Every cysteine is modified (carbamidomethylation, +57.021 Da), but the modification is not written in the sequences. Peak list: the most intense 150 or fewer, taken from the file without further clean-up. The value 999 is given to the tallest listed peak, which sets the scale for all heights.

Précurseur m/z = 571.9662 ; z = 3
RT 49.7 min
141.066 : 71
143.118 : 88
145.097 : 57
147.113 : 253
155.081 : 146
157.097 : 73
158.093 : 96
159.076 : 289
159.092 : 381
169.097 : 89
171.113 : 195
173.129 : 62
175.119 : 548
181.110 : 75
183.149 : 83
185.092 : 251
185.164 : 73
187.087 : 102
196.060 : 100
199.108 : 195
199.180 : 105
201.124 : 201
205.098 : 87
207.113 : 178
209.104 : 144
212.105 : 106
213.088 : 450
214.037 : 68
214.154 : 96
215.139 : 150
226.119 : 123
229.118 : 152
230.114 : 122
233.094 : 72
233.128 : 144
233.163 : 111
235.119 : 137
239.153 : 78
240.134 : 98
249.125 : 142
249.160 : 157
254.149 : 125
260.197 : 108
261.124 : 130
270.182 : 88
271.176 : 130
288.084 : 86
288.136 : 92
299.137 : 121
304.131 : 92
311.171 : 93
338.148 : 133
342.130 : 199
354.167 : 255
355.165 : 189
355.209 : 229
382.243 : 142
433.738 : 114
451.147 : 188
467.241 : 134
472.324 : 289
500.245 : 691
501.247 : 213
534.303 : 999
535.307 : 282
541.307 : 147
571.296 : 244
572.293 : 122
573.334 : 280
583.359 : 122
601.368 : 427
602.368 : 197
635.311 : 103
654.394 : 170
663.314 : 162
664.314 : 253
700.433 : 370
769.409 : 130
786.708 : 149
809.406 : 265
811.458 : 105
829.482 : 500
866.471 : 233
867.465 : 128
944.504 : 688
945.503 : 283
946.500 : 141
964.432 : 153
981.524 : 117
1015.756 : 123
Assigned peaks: 147.11 y1 +K; 355.21 y3 +HA; 541.31 y5 +SV; 654.39 y6 +I; 866.47 y8 +PD; 433.74 y8++; 159.08 b2 +SA; 230.11 b3 +A; 201.12 y2-NH3; 141.07 b2-H2O; 212.11 b3-H2O; 299.14 b4-H2O
Candidate: SAASFLGVDPDISVHAK, 0.90
PTMs: none; Calculated mass: 1712.8733 Da; Mass error: +2.0 ppm; Intensity explained: 12%; Protein: Bifunctional dethiobiotin synthetase/7,8-diamino-pelargonic acid aminotransferase, mitochondrial (MMYC01_204717, A0A175W7V9); Position in protein: 592-608; Precursor neutral mass: 1712.877 Da; Order not fixed by the main ion series: S1-A2, S4-D9, P10-D11, S13-V14, H15-A16

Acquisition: Organism: Madurella mycetomatis. Sample conditions: strain: MM55; material: mycelia; treatment: iron limitation; time: 7 days; medium: iron-deplete yeast nitrogen base with glucose and glutamine, pH 6.5; extract: SDS lysate, FASP tryptic digest. For digestion, trypsin was used. Fragmentation: HCD; instrument: Q Exactive.